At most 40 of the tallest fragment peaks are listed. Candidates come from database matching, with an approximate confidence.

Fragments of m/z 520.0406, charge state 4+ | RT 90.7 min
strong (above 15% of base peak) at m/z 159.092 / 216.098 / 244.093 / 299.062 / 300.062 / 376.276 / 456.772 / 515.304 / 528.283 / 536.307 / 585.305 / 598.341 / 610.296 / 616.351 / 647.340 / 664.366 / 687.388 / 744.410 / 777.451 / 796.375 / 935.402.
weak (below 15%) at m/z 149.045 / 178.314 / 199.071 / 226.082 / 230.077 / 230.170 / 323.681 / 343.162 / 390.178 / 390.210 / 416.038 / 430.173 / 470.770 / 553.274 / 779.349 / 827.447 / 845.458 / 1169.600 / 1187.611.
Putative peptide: [TMT6plex]-IGDTAGTIDNIIQC[Carbamidomethyl]K[TMT6plex], 99%
Modifications: a TMT 6/10/11-plex tag on the N-terminus, carbamidomethylation on C14 and a TMT 6/10/11-plex tag on K15 | Elemental formula: C83[13C]8H155N21[15N]2O29S | Calculated mass: 2076.1291 Da | Error: +2.0 ppm | Cleavages seen: 10 of 14 | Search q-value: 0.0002 | Observed mass: 2076.133 Da | Stretches of unproven order: I1-D3, I8-N10
Fragment assignments: 376.276 [y1 +K[TMT6plex]]; 536.307 [y2 +C[Carbamidomethyl]]; 664.366 [y3 +Q]; 777.451 [y4 +I]; 515.304 [b3 +[TMT6plex]-IGD]; 616.351 [b4 +T]; 687.388 [b5 +A]; 744.410 [b6 +G]; 845.458 [b7 +T]; 1187.611 [b10 +IDN]; 647.340 [y3-NH3]; 598.341 [b4-H2O]; 827.447 [b7-H2O]; 1169.600 [b10-H2O]; 230.077 [internal DN]; 343.162 [internal IDN]; 230.170 [tag ion]

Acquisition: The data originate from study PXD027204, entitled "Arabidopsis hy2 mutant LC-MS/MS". The sample was sourced from Arabidopsis thaliana. The sample: strain: Col-4; material: seedlings; genotype: wild type; medium: half-strength Murashige and Skoog, 1% sucrose, agar; fraction: 5. Peptides were produced with trypsin as the protease. Instrument used: Orbitrap Fusion Lumos. Fragmentation used: HCD.